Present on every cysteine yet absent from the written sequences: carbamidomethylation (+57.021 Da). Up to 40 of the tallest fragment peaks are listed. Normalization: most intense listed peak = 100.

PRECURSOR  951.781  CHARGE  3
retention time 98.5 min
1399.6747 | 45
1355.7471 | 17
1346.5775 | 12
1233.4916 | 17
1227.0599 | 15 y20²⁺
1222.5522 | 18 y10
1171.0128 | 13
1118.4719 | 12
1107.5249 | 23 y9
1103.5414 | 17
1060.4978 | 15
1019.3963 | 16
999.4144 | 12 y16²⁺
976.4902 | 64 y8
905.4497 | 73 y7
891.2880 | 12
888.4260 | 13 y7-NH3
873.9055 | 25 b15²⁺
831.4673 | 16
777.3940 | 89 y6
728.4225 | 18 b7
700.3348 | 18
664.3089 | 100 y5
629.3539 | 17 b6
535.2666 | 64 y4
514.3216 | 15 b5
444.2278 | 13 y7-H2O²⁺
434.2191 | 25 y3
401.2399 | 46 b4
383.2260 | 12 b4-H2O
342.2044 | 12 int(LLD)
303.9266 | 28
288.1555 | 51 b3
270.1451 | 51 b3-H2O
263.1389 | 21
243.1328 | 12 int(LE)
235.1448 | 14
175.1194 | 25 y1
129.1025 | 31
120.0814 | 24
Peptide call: SSILLDVKPW[Dioxidation]DDETDMAQLETCVR (prob. 0.80); something else (prob. 0.20)
Neutral mass: 2852.321 Da

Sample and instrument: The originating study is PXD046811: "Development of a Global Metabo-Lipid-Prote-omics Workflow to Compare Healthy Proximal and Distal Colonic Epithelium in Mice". The sample was sourced from Mus musculus. Sample details: genotype: wild type; health: healthy. Digested with trypsin. Spectra were recorded on Q Exactive HF-X using HCD fragmentation.